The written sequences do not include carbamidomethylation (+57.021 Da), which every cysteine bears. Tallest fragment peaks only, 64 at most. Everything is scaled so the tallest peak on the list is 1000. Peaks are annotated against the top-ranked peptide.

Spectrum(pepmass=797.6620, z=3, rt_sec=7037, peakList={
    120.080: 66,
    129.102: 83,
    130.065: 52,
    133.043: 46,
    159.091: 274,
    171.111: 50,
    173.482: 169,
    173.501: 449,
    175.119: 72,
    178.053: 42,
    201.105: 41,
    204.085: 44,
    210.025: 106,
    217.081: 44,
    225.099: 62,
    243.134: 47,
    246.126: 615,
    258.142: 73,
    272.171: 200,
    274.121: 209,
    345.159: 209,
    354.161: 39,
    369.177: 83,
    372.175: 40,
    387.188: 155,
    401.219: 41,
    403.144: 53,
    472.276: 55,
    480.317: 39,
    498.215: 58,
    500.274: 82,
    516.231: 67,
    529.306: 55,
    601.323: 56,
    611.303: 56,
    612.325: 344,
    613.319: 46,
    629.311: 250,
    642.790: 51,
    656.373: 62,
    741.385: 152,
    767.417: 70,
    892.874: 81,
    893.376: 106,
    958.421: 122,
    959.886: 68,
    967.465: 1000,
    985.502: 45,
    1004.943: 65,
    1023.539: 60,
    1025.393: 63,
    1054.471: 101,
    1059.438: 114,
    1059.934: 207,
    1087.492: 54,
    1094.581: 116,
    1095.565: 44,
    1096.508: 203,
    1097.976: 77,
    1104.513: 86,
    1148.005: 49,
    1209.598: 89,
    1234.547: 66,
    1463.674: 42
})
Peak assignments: y1 (175.12) | y2 (272.17) | y3 (401.22) | y4 (529.31) | y6 (741.39) | y9 (1087.49) | y10 (1234.55) | y14^2 (892.87) | y17^2 (1059.44) | b2 (274.12) | b3 (345.16) | a1 (133.04) | a2 (246.13) | F immonium (120.08) | y14^2+i (893.38) | y17^2+i (1059.93)
Top hit: CIAMMCNEFFEGCPDKEPR
Confidence: high, 99%
Modified residues: only the fixed ones
Calculated monoisotopic mass: 2389.9622 Da
Matched intensity: 30%
Cleavages seen: 10 of 18
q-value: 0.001
From protein: Protein S100-A4 (S100a4, P07091)
Position in protein: 81-99
Species: Mus musculus
Neutral mass: 2389.964 Da
Specificity: one end was not made by the enzyme
Stretches of unproven order: C1-I2, C6-F9, E11-C13, P14-D15

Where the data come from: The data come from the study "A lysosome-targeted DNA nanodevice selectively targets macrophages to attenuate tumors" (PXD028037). Derived from Mus musculus. The study asks why tumor-associated macrophages cross-present antigens poorly, linking this to hyperactive lysosomal cysteine protease activity, and tests a lysosome-targeted DNA nanodevice (E64-DNA) that inhibits these proteases in mouse tumor models. Proteomics compared whole-cell lysates of M1 and M2 bone marrow-derived macrophages and sorted M1-like and M2-like tumor-associated macrophages. Digestion protease: trypsin. The peptide ions were fragmented by HCD; the mass spectrometer was Orbitrap Fusion Lumos.